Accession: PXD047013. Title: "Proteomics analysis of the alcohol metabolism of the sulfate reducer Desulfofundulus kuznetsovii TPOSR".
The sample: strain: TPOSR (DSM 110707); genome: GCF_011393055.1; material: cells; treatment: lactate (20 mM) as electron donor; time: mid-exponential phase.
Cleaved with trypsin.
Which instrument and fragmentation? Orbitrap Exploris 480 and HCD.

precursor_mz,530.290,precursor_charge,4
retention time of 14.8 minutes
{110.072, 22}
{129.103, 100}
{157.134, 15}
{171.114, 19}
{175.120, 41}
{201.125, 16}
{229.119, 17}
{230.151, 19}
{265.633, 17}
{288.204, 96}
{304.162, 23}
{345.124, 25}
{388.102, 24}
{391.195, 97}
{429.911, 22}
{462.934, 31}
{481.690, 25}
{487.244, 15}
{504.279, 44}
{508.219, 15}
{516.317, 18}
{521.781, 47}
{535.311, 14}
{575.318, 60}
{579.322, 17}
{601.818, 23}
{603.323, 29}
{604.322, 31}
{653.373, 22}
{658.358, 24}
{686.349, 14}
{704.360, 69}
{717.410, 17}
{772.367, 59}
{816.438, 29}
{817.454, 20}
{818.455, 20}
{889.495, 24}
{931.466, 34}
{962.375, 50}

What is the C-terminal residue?
Arginine, symbol R.

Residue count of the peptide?
Residue count: 18.

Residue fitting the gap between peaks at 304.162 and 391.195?
Observed 87.033, residue mass 87.032, matched to serine (S).

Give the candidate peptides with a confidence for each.
TKHALEEHKQIVEAISER
P(correct): 98%
Also possible: none in contention

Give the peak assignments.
[(175.120, "y1"), (304.162, "y2"), (391.195, "y3"), (504.279, "y4"), (575.318, "y5"), (704.360, "y6"), (230.151, "b2"), (601.818, "b10²⁺"), (658.358, "b11²⁺"), (686.349, "y6-H2O"), (110.072, "immonium H")]

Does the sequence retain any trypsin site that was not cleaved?
It contains 2, located after K2 and K9.

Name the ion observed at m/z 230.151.
mz=230.151; ion=b2; description=the first 2 residues (TK), charge 1+